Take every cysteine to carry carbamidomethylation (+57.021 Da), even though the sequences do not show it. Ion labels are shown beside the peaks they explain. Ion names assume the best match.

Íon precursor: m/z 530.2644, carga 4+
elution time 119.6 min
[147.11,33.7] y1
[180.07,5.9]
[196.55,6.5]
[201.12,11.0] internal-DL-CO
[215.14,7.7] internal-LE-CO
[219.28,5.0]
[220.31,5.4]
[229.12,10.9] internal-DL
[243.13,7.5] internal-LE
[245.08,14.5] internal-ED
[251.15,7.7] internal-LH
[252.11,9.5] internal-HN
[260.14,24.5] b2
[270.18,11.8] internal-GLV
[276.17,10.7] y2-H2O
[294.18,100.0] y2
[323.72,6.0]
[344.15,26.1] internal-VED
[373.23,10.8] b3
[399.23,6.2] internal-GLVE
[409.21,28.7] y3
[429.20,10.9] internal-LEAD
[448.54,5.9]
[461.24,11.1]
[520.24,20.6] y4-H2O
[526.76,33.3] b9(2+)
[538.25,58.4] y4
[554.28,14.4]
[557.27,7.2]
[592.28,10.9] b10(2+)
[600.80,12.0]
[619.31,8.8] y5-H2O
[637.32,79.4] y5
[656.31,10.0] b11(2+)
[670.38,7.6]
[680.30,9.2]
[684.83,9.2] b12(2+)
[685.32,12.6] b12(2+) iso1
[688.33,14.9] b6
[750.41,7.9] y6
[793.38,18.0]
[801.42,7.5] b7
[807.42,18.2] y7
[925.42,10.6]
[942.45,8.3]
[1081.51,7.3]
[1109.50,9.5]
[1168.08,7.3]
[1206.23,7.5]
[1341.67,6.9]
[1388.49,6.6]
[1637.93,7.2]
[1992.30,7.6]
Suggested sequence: MKLEADLHNMQGLVEDFK
P(correct): 0.99
Modifications: none
Chemical formula: C92H148N24O29S2
Theoretical neutral mass: 2117.0285 Da
Error: -0.0 ppm
Intensity explained: 76%
Measured neutral mass: 2117.028 Da

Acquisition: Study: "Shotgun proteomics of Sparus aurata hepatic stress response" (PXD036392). Sample organism: Sparus aurata. The sample: material: liver; trial: overcrowding; time: 54 days. Proteins were cut into peptides with trypsin. Spectra from Q Exactive.